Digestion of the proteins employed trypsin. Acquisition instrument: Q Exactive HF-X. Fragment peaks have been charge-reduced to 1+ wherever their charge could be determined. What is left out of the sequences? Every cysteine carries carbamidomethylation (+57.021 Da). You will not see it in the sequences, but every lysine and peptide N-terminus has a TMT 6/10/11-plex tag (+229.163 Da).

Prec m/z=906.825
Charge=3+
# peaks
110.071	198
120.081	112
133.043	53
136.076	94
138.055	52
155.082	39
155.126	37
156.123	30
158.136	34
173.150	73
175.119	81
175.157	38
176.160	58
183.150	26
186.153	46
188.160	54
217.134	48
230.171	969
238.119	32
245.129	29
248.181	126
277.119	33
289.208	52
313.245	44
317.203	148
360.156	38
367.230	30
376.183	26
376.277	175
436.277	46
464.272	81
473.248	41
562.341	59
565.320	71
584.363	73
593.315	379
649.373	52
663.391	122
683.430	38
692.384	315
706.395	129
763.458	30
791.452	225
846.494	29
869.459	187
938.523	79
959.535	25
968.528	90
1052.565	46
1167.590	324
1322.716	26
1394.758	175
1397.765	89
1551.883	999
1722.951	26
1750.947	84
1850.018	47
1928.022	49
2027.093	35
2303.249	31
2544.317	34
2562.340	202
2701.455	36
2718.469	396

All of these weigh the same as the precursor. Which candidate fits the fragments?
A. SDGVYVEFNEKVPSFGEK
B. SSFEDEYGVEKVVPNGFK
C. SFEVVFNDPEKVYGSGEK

C
Count of matched b and y ions: 3 for A, 4 for B and 20 for C.

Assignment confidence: 0.99
Peaks accounted for:
Imm-F	120.081
Imm-Y	136.076
intact tag	230.171
int FE	277.119
a1	289.208
b1	317.203
y1	376.277
a2	436.277
b2	464.272
y3	562.341
a3	565.320
int PEK	584.363
b3	593.315
y4	649.373
y8 2+	663.391
int PEKV	683.430
b4	692.384
y5	706.395
a5	763.458
b5	791.452
int PEKVY	846.494
y6	869.459
b6	938.523
y7	968.528
b7	1052.565
b8	1167.590
y10	1551.883
a11	1722.951
b11	1750.947
b12	1850.018
y13	1928.022
y14	2027.093
parent	2718.469